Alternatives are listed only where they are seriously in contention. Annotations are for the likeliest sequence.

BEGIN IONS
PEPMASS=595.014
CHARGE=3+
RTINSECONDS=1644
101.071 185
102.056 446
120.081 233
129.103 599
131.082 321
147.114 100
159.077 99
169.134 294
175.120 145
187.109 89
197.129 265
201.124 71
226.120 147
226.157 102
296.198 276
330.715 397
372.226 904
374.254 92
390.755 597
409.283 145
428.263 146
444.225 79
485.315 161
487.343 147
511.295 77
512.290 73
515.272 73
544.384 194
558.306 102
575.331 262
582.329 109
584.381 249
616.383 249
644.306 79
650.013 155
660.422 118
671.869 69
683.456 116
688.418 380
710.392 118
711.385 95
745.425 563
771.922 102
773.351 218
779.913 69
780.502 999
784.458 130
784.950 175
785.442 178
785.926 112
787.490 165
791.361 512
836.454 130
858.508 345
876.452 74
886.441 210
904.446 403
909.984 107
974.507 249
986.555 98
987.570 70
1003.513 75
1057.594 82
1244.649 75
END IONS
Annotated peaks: imm Q 101.071; a1+ 102.056; imm F 120.081; y1-H2O+ 129.103; y1+ 147.114; a2+ 159.077; internal VPV 296.198; y3+ 372.226; y7++ 390.755; internal IVPV 409.283; b4-H2O+ 444.225; y4+ 485.315; y5+ 584.381; b6-H2O+ 644.306; y6+ 683.456; b7-H2O+ 773.351; y7+ 780.502; b7+ 791.361; a8+ 876.452; b8-H2O+ 886.441; b8+ 904.446; b9+ 1003.513
Possible identities:
1) EGKFAEEIVPVVIPQK, probability 90%
Elemental formula: C83H135N19O24; Explained intensity: 49%; Bonds covered: 8 of 15; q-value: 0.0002; Protein: Acetyl-CoA acetyltransferase (DEACI_1120, A0A8S0XVR6); Protein's organism: Acididesulfobacillus acetoxydans; Precursor neutral mass: 1782.020 Da; Residues whose order the peaks leave open: E1-E7, P14-Q15

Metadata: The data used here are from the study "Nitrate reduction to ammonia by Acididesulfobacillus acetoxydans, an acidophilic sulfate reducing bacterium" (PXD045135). organism=Acididesulfobacillus acetoxydans. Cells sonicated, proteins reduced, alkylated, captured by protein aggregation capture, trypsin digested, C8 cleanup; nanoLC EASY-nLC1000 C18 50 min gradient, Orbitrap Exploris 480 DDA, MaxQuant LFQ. Sample details: strain: DSM 29876; material: cells; medium: anoxic basal medium with glycerol and yeast extract; time: mid-exponential phase; treatment: sulfate as electron acceptor (20 mM sulfate). The enzyme used for digestion was trypsin. Fragmentation by HCD; spectra measured on Orbitrap Exploris 480.